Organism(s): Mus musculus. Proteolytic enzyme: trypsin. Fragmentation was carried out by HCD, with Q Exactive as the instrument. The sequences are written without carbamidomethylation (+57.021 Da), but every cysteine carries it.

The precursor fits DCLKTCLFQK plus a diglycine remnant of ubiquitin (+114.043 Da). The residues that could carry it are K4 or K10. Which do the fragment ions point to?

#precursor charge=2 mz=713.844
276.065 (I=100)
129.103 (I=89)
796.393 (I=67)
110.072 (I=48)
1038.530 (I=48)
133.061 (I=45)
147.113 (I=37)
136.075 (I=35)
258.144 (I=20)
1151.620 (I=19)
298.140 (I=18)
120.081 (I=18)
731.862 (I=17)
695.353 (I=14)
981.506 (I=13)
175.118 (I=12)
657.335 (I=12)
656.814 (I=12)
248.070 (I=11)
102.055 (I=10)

Position of the modification: K4. Written out: DCLK(gg)TCLFQK. Localization to K4 is in line with y_1 at 147.113, y_5 at 695.353 and y_6 at 796.393; localization to K10 is not.

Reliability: 99%
Fragment matches: b_2 276.065, y_1-18 129.103, y_6 796.393, y_7 1038.530, y_1 147.113, y_2-17 258.144, y_8 1151.620, imm F 120.081, y_5 695.353, a_2 248.070